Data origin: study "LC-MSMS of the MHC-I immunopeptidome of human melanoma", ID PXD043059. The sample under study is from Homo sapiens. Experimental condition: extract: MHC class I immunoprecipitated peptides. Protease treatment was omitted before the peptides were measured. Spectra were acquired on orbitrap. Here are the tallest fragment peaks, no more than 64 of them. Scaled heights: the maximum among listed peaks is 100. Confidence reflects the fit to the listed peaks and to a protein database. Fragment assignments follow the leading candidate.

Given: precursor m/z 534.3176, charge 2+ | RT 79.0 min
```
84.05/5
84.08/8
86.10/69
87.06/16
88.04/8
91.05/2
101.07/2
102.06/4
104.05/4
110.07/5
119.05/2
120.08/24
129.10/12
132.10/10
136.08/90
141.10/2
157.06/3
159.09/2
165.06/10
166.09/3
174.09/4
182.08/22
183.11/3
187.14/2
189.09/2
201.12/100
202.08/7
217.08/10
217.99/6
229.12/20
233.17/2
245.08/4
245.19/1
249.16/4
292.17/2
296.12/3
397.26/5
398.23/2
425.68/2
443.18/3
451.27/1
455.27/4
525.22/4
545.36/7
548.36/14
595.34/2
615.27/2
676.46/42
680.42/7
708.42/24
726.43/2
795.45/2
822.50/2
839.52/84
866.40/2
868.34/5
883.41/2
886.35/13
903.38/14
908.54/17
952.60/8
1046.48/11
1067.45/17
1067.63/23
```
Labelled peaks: 132.10 [y(1) +L], 245.19 [y(2) +I], 548.36 [y(4) +RF], 676.46 [y(5) +K], 839.52 [y(6) +Y], 952.60 [y(7) +L], 229.12 [b(2) +DL], 822.50 [y(6)-NH3], 88.04 [a(1)], 201.12 [a(2)], 1067.63 [p], 292.17 [internal-YK], 545.36 [internal-KRFI], 595.34 [internal-YKRF], 84.08 [imm(K-NH3)], 86.10 [imm(L/I)], 120.08 [imm(F)], 136.08 [imm(Y)]
ID: DLYKRFIL
Posterior probability: 0.99
Formula: C52H82N12O12
Error: +2.9 ppm
Intensity explained: 65%
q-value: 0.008
Protein: DNA repair protein XRCC4 (XRCC4, Q13426)
Organism: Homo sapiens
Residues the ladder does not order: R5-F6